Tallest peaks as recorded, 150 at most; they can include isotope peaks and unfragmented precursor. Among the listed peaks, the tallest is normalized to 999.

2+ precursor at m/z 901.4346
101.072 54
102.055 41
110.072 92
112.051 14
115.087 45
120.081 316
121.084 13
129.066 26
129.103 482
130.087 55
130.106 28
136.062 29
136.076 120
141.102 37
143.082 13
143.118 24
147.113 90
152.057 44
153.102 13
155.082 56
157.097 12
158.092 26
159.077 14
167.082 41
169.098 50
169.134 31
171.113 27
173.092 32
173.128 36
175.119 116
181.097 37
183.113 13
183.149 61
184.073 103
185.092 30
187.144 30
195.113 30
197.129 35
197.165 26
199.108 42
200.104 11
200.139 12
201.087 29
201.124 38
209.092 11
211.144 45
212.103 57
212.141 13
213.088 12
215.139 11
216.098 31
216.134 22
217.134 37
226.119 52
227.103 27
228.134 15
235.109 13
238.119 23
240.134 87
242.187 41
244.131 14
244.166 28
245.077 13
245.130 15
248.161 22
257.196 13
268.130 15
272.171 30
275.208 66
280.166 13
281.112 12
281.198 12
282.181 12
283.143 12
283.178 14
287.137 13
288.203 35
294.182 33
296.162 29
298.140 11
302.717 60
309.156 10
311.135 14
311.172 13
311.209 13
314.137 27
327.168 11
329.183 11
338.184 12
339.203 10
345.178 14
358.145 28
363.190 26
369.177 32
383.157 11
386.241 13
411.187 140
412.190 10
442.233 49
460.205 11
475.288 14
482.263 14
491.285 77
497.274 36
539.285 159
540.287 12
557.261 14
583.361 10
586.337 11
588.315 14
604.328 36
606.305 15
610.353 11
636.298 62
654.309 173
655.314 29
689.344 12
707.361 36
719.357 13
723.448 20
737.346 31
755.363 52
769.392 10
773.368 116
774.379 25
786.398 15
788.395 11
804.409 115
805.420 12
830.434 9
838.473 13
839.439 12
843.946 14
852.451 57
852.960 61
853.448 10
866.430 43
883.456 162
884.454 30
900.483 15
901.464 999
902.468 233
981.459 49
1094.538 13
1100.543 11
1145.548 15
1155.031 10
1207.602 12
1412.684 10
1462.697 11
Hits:
#1 KIS[Phospho]ADLIDFDEAEKK | very strong
Theoretical neutral mass: 1800.8547 Da | Error: -0.0 ppm | Intensity explained: 23% | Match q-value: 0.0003 | Organism: Neurospora crassa
Explained peaks:
102.055: immonium E
120.081: immonium F
121.084: immonium F isotope
129.103: y1-H2O+
130.087: y1-NH3+
130.106: y1-H2O+ isotope
147.113: y1+
242.187: b2+
257.196: y2-H2O+
275.208: y2+
311.209: b3-H3PO4+
386.241: y3-H2O+
475.288: y4+
497.274: b5-H3PO4+
604.328: y5+
610.353: b6-H3PO4+
719.357: y6+
723.448: b7-H3PO4+
788.395: y14-H3PO4++
838.473: b8-H3PO4+
852.451: parent-H3PO4++
852.960: parent-H3PO4++ isotope
866.430: y7+
981.459: y8+
1094.538: y9+
1462.697: y13-H3PO4+

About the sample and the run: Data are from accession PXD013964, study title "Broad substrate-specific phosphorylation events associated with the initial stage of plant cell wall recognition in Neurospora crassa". This one is from Neurospora crassa. The sample: strain: FGSC 2489; genotype: wild type; medium: Vogel's salts, pre-grown on 2% sucrose; treatment: glucomannodextrins; dose: 2 mM; time: 2 minute; extract: IMAC phosphopeptide enrichment. Proteolysis: trypsin. Note that the instrument was Q Exactive.